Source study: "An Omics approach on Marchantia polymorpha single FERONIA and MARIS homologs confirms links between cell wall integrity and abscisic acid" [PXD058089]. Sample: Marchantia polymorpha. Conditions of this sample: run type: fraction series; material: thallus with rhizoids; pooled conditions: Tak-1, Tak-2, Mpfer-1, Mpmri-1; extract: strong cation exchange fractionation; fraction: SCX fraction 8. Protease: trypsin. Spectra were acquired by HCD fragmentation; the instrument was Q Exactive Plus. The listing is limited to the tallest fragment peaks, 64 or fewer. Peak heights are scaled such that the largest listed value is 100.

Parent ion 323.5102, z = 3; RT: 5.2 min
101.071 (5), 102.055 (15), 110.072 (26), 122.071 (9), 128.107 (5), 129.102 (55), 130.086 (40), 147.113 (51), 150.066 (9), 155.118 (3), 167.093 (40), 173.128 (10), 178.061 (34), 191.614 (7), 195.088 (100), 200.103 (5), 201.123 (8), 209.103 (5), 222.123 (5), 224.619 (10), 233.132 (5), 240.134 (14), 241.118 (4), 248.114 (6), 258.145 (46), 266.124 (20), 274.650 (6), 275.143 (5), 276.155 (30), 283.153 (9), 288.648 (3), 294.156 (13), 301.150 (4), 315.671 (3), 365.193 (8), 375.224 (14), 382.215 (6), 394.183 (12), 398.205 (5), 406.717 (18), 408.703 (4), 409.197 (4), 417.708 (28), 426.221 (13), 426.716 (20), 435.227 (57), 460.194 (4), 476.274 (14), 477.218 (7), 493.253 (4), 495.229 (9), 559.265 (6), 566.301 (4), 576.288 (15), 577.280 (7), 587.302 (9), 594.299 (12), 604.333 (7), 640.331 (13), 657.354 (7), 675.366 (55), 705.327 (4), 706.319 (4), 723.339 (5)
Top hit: VGHAQTVEK
Probability: 99%
Molecular formula: C41H69N13O14 | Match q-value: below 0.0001 | Residues whose order the peaks leave open: none
Ions assigned: 101.071 imm Q, 102.055 imm E, 110.072 imm H, 129.102 a2, 130.086 y1-NH3, 147.113 y1, 167.093 int. GH-CO, 173.128 int. TV-CO, 195.088 int. GH, 200.103 int. AQ, 201.123 int. TV, 209.103 int. HA, 258.145 y2-H2O, 266.124 int. GHA, 276.155 y2, 288.648 b6-H2O++, 294.156 b3, 301.150 int. AQT, 365.193 b4, 375.224 y3, 394.183 int. GHAQ, 398.205 y7-NH3++, 406.717 y7++, 426.221 y8-H2O++, 426.716 y8-NH3++, 435.227 y8++, 476.274 y4, 493.253 b5, 566.301 a6, 576.288 b6-H2O, 587.302 y5-NH3, 594.299 b6, 604.333 y5, 657.354 y6-H2O, 675.366 y6